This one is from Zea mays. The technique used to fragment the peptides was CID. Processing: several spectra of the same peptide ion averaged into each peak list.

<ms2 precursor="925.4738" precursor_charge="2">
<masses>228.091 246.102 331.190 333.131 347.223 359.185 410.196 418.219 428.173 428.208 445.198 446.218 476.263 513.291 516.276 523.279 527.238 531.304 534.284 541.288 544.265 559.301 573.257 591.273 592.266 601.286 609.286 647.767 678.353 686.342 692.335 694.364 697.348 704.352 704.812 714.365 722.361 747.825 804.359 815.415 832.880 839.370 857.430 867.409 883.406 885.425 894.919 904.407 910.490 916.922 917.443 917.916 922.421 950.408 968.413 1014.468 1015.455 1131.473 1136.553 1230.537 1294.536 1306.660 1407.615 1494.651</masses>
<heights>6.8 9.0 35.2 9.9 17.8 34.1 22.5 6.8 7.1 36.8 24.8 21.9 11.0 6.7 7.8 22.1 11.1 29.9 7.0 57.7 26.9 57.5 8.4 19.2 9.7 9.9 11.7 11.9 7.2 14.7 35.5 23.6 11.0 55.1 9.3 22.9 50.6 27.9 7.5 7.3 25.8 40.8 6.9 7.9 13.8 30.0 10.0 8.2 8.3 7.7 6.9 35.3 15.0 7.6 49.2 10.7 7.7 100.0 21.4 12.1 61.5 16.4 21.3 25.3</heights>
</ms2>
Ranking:
#1 SGSNVVGITINEYQVNR 90%
Intensity explained: 16%
Backbone bonds with an ion: 7 of 16
Order not fixed by the main ion series: S1-V5, N11-Y13, Q14-R17
Ions assigned: 428.173 b5-NH3, 445.198 b5, 516.276 y4, 527.238 b6-NH3, 544.265 b6, 601.286 b7, 694.364 y12-H2O^2, 697.348 b8-NH3, 714.365 b8, 815.415 b9, 904.407 y7-H2O, 910.490 b10-H2O, 922.421 y7, 1136.553 y9, 1306.660 y11